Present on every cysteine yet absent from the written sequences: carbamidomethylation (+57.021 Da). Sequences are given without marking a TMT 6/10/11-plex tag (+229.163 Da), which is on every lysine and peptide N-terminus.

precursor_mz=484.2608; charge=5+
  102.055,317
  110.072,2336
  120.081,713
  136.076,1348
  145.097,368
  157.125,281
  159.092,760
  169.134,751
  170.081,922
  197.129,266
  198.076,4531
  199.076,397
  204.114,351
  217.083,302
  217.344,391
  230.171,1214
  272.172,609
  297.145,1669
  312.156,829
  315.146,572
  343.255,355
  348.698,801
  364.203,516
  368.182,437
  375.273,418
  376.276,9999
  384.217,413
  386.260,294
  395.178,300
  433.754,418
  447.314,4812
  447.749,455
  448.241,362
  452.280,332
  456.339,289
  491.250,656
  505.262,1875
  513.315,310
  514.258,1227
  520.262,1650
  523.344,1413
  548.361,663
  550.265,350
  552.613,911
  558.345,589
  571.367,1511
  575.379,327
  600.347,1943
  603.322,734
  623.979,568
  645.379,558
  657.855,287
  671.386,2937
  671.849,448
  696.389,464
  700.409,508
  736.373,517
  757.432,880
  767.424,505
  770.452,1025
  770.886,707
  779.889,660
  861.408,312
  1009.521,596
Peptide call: LLDEGHDPVHESPVDTAK
Certainty: firm
PTMs: only the fixed ones | Molecular formula: C100[13C]8H171N25[15N]2O35 | Calculated monoisotopic mass: 2416.2640 Da | Backbone bonds with an ion: 15 of 17 | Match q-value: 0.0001 | Measured neutral mass: 2416.268 Da
Identified fragments: 102.06 imm(E) | 110.07 imm(H) | 169.13 int(PV-CO) | 197.13 int(PV) | 217.08 int(ES) | 230.17 whole tag | 312.16 int(DPV) | 343.26 b(1) | 376.28 y(1) | 447.31 y(2) | 447.75 b(6)^2 | 448.24 b(10)^3 | 456.34 b(2) | 491.25 b(11)^3 | 505.26 b(7)^2 | 520.26 b(12)^3 | 548.36 y(3) | 550.27 int(PVHES) | 552.61 b(13)^3 | 571.37 b(3) | 603.32 b(9)^2 | 623.98 b(15)^3 | 645.38 y(4)-H2O | 671.85 b(10)^2 | 700.41 b(4) | 736.37 b(11)^2 | 757.43 b(5) | 770.89 b(12)-H2O^2 | 779.89 b(12)^2 | 1009.52 b(7)

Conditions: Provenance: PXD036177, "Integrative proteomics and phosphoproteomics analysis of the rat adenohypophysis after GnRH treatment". Sample organism: Rattus norvegicus. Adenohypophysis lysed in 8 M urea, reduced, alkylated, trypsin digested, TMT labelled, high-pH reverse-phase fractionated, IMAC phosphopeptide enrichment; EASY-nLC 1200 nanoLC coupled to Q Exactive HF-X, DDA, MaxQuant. Sample conditions: material: adenohypophysis; multiplexed conditions: negative control and GnRH (gonadorelin) treated. Protease used: trypsin. Peptide fragmentation: HCD.